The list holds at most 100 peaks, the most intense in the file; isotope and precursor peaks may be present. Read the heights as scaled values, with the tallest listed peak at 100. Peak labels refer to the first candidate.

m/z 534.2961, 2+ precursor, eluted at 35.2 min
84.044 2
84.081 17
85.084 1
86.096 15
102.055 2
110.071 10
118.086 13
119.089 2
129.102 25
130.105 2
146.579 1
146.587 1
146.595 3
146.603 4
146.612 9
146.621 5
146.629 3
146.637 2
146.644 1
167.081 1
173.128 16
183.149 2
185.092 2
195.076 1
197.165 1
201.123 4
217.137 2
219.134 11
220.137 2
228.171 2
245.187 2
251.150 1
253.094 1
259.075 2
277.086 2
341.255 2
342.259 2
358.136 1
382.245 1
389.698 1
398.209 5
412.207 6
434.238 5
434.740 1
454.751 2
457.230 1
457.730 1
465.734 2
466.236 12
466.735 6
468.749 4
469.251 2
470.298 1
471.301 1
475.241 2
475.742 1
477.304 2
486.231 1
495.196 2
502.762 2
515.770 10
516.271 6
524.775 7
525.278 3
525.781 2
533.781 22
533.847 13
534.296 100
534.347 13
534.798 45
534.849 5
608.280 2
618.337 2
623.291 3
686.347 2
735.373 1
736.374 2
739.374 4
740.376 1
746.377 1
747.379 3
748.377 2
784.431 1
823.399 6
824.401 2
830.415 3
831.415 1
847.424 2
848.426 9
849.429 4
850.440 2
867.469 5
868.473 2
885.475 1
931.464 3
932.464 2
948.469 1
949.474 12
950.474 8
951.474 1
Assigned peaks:
84.044,Q-NH3 immonium
84.081,K-NH3 immonium
85.084,K-NH3 immonium M+1
86.096,L/I immonium
110.071,H immonium
173.128,a2
201.123,b2
245.187,y2
358.136,int NQD
382.245,y3
412.207,b7++
434.238,y7++
434.740,y7++ M+1
468.749,b8++
469.251,b8++ M+1
486.231,int KNQD
495.196,int NQDH
534.296,precursor++
534.798,precursor++ M+1
686.347,b6
739.374,y6
740.376,y6 M+1
823.399,b7
824.401,b7 M+1
867.469,y7
868.473,y7 M+1
Top hit: SLKNQDHLL (secure, 99%)
Mods: none
Elemental formula: C46H78N14O15
Precursor mass error: +0.5 ppm
Intensity explained: 46%
Backbone bonds with an ion: 5 of 8
Source protein: Rapamycin-insensitive companion of mTOR (RICTOR, Q6R327)
Residues: 690-698
Measured neutral mass: 1066.578 Da
Order not shown by the fragments: S1-L2, N4-D6
Apparently also in the isolation window: KVLEM(ox)ETTV (2+), giving y1 118.086, y2 219.134, b2 228.171, b3 341.255, b4 470.298, b6 746.377, b7 847.424, b8 948.469

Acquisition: Species sampled: Homo sapiens. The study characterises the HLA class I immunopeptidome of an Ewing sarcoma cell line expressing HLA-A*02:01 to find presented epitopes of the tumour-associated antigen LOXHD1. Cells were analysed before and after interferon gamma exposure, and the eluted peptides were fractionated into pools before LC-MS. Experimental condition: run type: fraction series; strain: SK-N-MC expressing HLA-A*02:01; material: cells; health: Ewing sarcoma; treatment: interferon gamma; dose: 100 IU/mL; time: 24 h; extract: HLA class I peptides (bb7.2 immunoprecipitation); fraction: 7. The peptides were not produced by a protease digestion step. Acquisition: HCD on Orbitrap Fusion.